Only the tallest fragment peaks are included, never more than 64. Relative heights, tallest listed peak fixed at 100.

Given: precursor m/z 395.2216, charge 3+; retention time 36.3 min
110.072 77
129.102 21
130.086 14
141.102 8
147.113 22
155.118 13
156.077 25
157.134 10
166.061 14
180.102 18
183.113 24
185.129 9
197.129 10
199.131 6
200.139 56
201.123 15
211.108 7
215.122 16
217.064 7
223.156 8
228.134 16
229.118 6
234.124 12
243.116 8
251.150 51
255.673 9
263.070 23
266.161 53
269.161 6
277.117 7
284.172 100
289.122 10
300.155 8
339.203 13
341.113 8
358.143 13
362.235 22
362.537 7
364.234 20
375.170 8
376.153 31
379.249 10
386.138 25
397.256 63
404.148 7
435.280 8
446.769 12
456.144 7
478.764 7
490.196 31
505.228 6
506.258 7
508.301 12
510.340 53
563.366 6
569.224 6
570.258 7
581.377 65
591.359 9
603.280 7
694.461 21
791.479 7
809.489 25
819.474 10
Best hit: NLM(+15.99)DLAIIHK (99%)
Elemental formula: C52H90N14O15S | Precursor mass error: -0.1 ppm | Source protein: Magnesium-transporting ATPase, P-type 1 (mgtA, Q180M0) | Location: 409-418 | Order not shown by the fragments: N1-L2
Assigned peaks:
y2 284.172
imm(H) 110.072
y5 581.377
y3 397.256
a2 200.139
y2-H2O 266.161
y4 510.340
int IH 251.150
int LM(+15.99)D 376.153
b4 490.196
y7 809.489
int M(+15.99)D 263.070
y1 147.113
y6 694.461
y1-H2O 129.102
int IIH 364.234
b2 228.134
int DL-CO 201.123
y1-NH3 130.086
b3-NH3 358.143
y8-CH4SO++ 446.769
int LA-CO 157.134
y4++ 255.673
int LA 185.129
int IH-CO 223.156
b3 375.170
int DLA 300.155
b5 603.280
y8++ 478.764
b2-NH3 211.108
y7-H2O 791.479
int DL 229.118
y3++ 199.131

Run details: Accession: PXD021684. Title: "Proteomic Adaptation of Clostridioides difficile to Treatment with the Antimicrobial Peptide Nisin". The sample is from Clostridioides difficile 630. Sample details: strain: 630Δerm; genotype: wild type; material: cells; medium: brain heart infusion; treatment: none (control, before nisin); time: 0 min; extract: membrane fraction; method: Q Exactive, top10 DDA. Proteins were cut into peptides with trypsin. Dissociation method: HCD.